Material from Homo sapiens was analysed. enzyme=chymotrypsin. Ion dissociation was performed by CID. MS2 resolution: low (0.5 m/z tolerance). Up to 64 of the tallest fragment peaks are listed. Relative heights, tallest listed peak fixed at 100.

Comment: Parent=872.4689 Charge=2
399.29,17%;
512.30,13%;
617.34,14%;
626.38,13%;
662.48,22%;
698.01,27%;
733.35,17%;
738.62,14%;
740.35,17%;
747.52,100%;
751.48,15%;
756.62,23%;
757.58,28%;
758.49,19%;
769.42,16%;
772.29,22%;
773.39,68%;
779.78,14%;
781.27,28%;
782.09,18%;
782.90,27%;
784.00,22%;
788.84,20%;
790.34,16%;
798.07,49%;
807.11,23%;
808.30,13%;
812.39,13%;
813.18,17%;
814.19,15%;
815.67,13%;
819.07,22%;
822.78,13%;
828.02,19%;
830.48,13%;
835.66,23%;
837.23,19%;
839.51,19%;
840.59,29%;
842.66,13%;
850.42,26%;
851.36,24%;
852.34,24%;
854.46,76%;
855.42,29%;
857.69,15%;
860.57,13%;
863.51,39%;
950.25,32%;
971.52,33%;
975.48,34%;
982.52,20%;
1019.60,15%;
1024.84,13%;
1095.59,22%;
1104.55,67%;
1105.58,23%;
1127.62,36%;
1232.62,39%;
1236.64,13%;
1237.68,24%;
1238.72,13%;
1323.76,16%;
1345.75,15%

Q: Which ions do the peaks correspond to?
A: 399.29: b4 | 512.30: b5 | 617.34: y6 | 747.52: b14++ | 751.48: b7-H2O | 769.42: b7 | 773.39: y7 | 798.07: b15++ | 839.51: b8-NH3 | 863.51: precursor-H2O++ | 971.52: b9 | 975.48: y9 | 1104.55: y10 | 1105.58: y10 isotope | 1127.62: b10 | 1232.62: y11 | 1323.76: b12 | 1345.75: y12

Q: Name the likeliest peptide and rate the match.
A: AVEVLKESDRPVAVTM, 0.99

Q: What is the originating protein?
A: S-methylmethionine--homocysteine S-methyltransferase BHMT2 (BHMT2, Q9H2M3), residues 161 to 176.

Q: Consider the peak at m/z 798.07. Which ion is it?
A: The peak at m/z 798.07 comes from b15++, that is, the first 15 residues (AVEVLKESDRPVAVT), charge 2+.

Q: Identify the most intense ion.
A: m/z 747.52 is identified as b14++, representing the first 14 residues (AVEVLKESDRPVAV), charge 2+.

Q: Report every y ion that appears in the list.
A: y6, y7, y9, y10, y11 and y12.